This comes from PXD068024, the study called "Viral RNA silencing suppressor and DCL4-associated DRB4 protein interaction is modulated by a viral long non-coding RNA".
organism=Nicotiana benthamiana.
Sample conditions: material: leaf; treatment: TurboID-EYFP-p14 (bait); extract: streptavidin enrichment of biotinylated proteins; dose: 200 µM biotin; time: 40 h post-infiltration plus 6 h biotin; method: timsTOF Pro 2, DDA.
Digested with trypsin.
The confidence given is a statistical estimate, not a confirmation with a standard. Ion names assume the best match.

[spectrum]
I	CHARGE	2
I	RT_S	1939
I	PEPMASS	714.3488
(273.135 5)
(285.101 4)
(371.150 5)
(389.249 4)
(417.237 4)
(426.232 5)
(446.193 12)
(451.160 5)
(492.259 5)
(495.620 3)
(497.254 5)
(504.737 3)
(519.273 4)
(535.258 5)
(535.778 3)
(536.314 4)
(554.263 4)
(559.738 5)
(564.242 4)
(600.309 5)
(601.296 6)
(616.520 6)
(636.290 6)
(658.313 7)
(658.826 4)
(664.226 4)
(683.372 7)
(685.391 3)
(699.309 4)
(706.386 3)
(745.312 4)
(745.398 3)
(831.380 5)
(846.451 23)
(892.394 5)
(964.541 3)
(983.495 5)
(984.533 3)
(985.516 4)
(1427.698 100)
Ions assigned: y3 +TLR = 389.249; y4 +F = 536.314; y6 +YF = 846.451; y7 +H = 983.495; y7++ = 492.259; y8++ +S = 535.778; b6 = 745.312; b7 +F = 892.394; b5-H2O = 564.242; p = 1427.698
Top candidate: LDESHYFFTLR
Estimated confidence: very strong, 99%
Modifications: none; Calculated monoisotopic mass: 1426.6881 Da; Error: -3.5 ppm; Explained intensity: 53%; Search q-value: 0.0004; Observed mass: 1426.683 Da; Order taken from the database: L1-E3, T9-R11